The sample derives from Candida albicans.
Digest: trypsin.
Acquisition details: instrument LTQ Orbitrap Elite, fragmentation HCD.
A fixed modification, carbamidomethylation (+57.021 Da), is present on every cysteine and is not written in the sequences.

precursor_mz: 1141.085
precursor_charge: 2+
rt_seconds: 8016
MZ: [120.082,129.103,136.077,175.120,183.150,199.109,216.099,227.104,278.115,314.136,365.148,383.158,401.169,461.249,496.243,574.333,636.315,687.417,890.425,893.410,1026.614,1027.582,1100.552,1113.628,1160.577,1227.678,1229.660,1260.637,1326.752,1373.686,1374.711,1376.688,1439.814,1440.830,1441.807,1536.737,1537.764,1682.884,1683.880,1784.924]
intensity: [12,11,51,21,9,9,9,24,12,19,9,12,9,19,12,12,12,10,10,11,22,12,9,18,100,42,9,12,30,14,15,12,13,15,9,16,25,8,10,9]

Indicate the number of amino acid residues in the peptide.
20 residues in total.

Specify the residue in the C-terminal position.
R, arginine.

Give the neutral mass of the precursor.
It comes to 2280.155 Da, via (m/z − 1.00728) × 2.

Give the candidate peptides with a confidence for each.
#1 YGYNTNELVNSPIELIATNR, 99%

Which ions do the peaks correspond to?
ion	m/z
imm Y	136.077
y1+	175.120
y4+	461.249
y5+	574.333
y6+	687.417
y9+	1026.614
y10+	1113.628
y11+	1227.678
y12+	1326.752
y13+	1439.814
y15+	1682.884
y15+ isotope	1683.880

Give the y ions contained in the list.
y1, y4, y5, y6, y9, y10, y11, y12, y13 and y15.

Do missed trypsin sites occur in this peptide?
No, none.